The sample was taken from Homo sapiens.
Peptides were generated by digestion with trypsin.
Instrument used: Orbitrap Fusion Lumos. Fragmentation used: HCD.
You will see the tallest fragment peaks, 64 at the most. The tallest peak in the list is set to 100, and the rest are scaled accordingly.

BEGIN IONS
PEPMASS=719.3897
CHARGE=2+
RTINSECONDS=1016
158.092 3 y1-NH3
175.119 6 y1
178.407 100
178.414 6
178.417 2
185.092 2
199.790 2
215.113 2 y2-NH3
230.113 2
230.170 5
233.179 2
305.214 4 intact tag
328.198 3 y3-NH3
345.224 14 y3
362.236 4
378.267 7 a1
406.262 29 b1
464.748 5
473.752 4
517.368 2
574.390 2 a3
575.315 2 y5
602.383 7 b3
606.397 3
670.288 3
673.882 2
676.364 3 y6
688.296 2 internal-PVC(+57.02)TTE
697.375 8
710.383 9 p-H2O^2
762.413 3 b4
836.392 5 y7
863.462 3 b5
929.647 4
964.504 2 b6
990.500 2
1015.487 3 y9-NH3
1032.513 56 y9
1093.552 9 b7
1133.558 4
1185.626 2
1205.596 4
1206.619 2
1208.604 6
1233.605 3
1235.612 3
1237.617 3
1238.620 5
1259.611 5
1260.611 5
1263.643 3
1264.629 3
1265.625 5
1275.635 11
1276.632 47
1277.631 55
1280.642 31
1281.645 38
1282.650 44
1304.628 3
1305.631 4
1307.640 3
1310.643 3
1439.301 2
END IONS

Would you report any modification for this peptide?
Yes. To report: a TMTpro tag on the N-terminus and carbamidomethylation on C4.

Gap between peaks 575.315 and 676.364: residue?
The residue matching the gap of 101.049 is threonine (T), residue mass 101.048.

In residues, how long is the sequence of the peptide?
A total of 10 residues.

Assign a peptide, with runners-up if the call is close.
* (+304.21)-TPVC(+57.02)TTELGR - 99%

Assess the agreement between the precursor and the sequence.
Calculated m/z 719.3882 implies an error of +2.1 ppm.